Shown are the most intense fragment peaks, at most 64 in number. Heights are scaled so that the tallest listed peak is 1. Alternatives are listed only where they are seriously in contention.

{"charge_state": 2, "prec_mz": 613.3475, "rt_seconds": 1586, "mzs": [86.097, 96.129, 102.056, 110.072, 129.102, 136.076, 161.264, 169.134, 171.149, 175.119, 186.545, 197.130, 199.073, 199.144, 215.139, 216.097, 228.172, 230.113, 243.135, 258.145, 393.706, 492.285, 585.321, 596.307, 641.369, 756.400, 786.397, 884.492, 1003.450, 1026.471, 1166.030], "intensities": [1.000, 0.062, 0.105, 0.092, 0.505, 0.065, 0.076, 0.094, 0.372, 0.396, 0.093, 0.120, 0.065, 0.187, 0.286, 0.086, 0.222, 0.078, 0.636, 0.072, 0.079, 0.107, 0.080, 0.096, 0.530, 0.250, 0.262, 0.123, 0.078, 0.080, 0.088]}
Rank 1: IEVKDPNAIAR
How sure: very high
Molecular formula: C53H92N16O17 | Calculated monoisotopic mass: 1224.6826 Da | Error: -1.8 ppm | Intensity explained: 59% | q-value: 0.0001 | Protein's organism: Paracoccus denitrificans | Neutral mass: 1224.680 Da | Residues the ladder does not order: I1-E2, P6-A10
Marked peaks: 86.097 is imm. L/I; 102.056 is imm. E; 175.119 is y1; 215.139 is a2; 228.172 is internal VK; 243.135 is b2; 492.285 is y9^2+; 585.321 is b5; 641.369 is y6; 756.400 is y7; 884.492 is y8

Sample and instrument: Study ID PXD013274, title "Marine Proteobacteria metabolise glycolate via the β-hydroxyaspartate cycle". Sampled organism(s): Paracoccus denitrificans PD1222. Recorded for this sample: strain: PD1222; material: cells; time: mid-exponential phase; extract: SDS lysate, tryptic peptides (SP3). The sample was digested using trypsin. Spectrometer: Q Exactive.